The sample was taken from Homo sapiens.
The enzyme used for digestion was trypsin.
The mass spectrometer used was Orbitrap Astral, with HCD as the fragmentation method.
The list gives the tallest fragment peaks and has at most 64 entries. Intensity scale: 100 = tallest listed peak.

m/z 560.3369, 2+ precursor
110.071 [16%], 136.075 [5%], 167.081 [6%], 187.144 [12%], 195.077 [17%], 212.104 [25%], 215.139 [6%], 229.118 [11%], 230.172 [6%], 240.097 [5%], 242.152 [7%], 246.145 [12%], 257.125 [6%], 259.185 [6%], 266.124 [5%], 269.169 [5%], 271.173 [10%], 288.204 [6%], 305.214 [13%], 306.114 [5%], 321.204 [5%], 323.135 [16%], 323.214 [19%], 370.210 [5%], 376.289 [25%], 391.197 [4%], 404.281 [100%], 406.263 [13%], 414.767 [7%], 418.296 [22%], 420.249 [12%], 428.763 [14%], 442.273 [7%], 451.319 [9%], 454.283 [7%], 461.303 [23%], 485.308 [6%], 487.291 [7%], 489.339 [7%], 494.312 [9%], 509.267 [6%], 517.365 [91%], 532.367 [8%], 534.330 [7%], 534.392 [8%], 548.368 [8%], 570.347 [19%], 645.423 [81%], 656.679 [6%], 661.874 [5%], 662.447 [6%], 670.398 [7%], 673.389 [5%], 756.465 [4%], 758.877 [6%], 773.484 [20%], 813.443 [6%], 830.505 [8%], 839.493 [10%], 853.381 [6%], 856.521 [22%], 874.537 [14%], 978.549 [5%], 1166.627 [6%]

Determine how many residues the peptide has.
Number of residues: 7.

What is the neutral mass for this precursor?
In daltons, 1118.659, from (m/z − 1.00728) × 2.

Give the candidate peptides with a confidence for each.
{"(tmtpro)-VLQQTLN": "95%"}

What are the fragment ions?
246.145 y(2)+; 404.281 b(1)+; 517.365 b(2)+; 645.423 b(3)+; 773.484 b(4)+; 874.537 b(5)+; 229.118 y(2)-NH3+; 756.465 b(4)-NH3+; 856.521 b(5)-H2O+; 376.289 a(1)+; 187.144 internal TL-CO; 215.139 internal TL; 242.152 internal LQ; 257.125 internal QQ; 370.210 internal LQQ; 305.214 tag ion

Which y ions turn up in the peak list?
y2.

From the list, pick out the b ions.
b1, b2, b3, b4 and b5.

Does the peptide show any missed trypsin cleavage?
No missed sites.